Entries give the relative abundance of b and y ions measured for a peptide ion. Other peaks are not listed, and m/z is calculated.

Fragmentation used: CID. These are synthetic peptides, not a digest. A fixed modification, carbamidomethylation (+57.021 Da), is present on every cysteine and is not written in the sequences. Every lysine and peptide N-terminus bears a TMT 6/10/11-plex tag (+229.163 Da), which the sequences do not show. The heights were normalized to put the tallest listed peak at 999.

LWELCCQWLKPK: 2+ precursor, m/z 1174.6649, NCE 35
343.25	30	b1
376.28	60	y1
473.33	659	y2
529.33	50	b2
658.38	190	b3
709.42	10	y7^2+
771.46	100	b4
789.44	10	y8^2+
830.59	260	y3
845.98	90	y9^2+
910.50	40	y10^2+
931.49	90	b5
938.50	549	b10^2+
943.67	180	y4
987.03	20	b11^2+
1003.54	180	y11^2+
1091.52	60	b6
1129.75	220	y5
1219.58	180	b7
1257.81	60	y6
1405.66	250	b8
1417.84	120	y7
1518.74	380	b9
1577.87	170	y8
1690.95	150	y9
1820.00	70	y10
1876.00	999	b10

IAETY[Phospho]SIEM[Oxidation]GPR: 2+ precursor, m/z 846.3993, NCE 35
272.17	20	y2
329.19	70	y3
343.25	240	b1
414.29	150	b2
476.23	150	y4
524.71	10	y8^2+
543.33	200	b3
605.27	70	y5
644.38	60	b4
718.36	30	y6
805.39	999	y7
887.41	30	b5
974.44	40	b6
1048.42	50	y8
1087.53	80	b7
1149.46	130	y9
1216.57	420	b8
1278.51	20	y10
1349.54	290	y11
1363.61	80	b9
1420.63	40	b10
1517.68	20	b11

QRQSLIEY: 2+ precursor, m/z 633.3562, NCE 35
311.12	10	y2
358.23	20	b1
365.21	60	b4^2+
421.76	200	b5^2+
424.21	10	y3
478.30	310	b6^2+
514.33	30	b2
537.29	10	y4
542.82	999	b7^2+
624.32	230	y5
729.42	20	b4
842.50	100	b5
908.48	30	y7
955.59	140	b6
1084.63	30	b7